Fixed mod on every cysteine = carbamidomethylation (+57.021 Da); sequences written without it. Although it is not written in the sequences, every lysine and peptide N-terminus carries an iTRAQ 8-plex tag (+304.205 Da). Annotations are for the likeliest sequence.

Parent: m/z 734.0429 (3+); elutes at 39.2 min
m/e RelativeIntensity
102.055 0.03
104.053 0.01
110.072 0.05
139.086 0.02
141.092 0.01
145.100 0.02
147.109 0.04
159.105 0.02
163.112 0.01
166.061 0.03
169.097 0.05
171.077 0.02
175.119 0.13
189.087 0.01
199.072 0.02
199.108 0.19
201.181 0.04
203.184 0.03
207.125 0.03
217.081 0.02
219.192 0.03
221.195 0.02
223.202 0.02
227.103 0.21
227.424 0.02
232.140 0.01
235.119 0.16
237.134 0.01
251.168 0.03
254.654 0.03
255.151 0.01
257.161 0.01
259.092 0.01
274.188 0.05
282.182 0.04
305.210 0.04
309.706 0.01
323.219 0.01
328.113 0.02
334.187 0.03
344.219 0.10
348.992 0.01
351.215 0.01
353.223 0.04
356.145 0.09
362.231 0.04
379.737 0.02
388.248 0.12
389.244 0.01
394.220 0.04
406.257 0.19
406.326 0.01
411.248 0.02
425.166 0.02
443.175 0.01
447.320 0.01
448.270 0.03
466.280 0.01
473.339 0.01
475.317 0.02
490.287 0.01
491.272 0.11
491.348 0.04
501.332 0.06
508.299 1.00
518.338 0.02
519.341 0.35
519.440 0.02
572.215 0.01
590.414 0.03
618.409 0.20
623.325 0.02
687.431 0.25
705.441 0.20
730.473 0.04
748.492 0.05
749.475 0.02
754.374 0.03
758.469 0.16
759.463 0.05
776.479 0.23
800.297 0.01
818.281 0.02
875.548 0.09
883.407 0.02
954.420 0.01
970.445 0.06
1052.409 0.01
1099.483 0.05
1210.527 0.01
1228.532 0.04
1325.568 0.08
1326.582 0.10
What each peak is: 102.055: Imm-E, 104.053: Imm-M, 110.072: Imm-H, 175.119: y1, 189.087: int. ES-CO, 199.072: int. ES-H2O, 199.108: int. PE-CO, 207.125: int. PH-CO, 217.081: int. ES, 227.103: int. PE, 235.119: int. PH, 237.134: int. HV, 254.654: y4^2, 257.161: y2-NH3, 259.092: int. EE, 274.188: y2, 334.187: int. PHV, 356.145: int. PEE, 394.220: y3-NH3, 406.257: b1, 411.248: y3, 443.175: int. PEES, 490.287: y4-H2O, 491.272: y4-NH3, 491.348: a2, 501.332: b2-H2O, 508.299: y4, 519.341: b2, 590.414: a3, 618.409: b3, 623.325: y5, 687.431: b4-H2O, 705.441: b4, 748.492: a5, 754.374: y6, 758.469: b5-H2O, 776.479: b5, 875.548: b6, 883.407: y7, 970.445: y8, 1099.483: y9, 1210.527: y10-H2O, 1228.532: y10, 1325.568: y11, 1326.582: y11 M+1
Best candidate: TLVSAVPEESEMDPHVR
Match confidence: 99%
Modified residues: only the fixed ones | Molecular formula: C87[13C]7H154N25[15N]O32S | Precursor mass error: -3.6 ppm | Share of listed intensity explained: 78% | Bonds covered: 16 of 16 | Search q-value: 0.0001 | Protein: Dedicator of cytokinesis 7 (DOCK7, A0A452FQC4) | Neutral mass: 2199.107 Da | Order not shown by the fragments: none

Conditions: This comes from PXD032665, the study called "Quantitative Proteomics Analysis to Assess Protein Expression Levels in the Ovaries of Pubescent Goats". In terms of species, the sample is from Capra hircus. Experimental condition: strain: Anhui white goat; material: ovary; itraq mix: prepubertal and pubertal ovaries. Proteolytic enzyme: trypsin. Data acquired on Q Exactive HF.